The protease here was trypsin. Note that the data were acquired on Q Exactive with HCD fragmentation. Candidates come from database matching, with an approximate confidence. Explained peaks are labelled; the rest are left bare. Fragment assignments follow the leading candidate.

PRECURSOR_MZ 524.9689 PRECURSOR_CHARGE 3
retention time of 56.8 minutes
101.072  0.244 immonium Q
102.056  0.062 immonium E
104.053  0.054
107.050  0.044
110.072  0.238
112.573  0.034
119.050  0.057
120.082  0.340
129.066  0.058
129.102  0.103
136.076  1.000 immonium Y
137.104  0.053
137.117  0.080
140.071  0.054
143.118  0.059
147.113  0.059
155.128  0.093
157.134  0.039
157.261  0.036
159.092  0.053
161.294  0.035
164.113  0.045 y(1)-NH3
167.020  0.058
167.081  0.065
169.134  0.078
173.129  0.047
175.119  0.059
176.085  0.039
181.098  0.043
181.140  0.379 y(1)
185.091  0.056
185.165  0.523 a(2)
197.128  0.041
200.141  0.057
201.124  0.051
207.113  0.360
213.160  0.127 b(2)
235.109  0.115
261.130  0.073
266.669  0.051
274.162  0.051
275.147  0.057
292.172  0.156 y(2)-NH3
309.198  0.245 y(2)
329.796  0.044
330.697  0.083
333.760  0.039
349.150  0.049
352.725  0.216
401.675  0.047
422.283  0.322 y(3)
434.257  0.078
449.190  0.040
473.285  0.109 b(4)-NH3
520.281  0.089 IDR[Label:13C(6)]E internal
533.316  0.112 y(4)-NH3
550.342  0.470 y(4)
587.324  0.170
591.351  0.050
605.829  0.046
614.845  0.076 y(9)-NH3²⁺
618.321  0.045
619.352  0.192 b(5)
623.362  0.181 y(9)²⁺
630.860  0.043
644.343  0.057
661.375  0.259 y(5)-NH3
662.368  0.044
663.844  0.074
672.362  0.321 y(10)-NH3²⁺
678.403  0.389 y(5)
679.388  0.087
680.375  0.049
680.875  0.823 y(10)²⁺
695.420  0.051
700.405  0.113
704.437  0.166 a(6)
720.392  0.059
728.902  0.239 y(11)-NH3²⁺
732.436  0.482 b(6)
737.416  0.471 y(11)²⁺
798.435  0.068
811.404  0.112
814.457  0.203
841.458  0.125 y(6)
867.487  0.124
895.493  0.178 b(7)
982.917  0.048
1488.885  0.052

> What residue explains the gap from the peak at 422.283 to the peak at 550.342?
The gap amounts to 128.059; the matching residue is glutamine (Q) at residue mass 128.059.

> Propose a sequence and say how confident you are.
VIDR[Label:13C(6)]ELYQQLQR[Label:13C(6)] (secure)

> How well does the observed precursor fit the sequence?
m/z (calc) = 524.9680; error = +1.7 ppm.

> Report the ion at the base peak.
m/z 136.076 corresponds to immonium Y, i.e. the immonium ion of tyrosine.